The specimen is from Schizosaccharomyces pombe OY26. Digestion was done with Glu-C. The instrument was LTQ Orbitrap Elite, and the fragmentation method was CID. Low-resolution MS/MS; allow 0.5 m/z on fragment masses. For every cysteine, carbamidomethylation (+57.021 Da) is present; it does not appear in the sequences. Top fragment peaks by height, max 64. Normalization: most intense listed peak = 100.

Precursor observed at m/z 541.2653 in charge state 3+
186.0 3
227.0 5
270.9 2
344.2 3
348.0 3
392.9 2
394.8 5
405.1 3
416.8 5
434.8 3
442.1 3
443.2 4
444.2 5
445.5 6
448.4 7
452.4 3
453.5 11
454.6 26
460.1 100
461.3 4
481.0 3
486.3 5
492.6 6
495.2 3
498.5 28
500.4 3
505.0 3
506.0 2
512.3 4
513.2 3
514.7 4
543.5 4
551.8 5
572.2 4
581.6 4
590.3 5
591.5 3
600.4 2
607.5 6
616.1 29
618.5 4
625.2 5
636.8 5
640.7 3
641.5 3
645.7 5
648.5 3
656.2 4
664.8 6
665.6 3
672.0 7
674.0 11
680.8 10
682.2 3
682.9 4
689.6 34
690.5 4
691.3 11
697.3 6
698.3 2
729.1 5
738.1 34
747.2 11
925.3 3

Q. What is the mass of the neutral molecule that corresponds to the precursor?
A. Take the m/z, subtract 1.00728, multiply what remains by 3, and you get 1620.774 Da.

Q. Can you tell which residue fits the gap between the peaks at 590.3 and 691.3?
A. That is a gap of 101.0, so it matches threonine (T) (residue mass 101.0).

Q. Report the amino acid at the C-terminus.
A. Residue: glutamate (E).

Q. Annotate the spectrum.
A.
  590.3 y5
  691.3 y6
  925.3 y8
  689.6 y12^2+
  460.1 y12^3+
  747.2 y13^2+
  498.5 y13^3+
  697.3 b6
  674.0 b12^2+
  738.1 b13^2+
  680.8 y12-NH3^2+ or y12-H2O^2+
  698.3 b6 isotope

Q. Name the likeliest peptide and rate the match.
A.
#1 [Acetyl]-SDPARKSFTEQGKE | very strong, 99%

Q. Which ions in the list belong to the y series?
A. y5, y6, y8, y12 and y13.

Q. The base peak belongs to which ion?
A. The ion at m/z 460.1 is y12^3+, corresponding to the last 12 residues (PARKSFTEQGKE), charge 3+.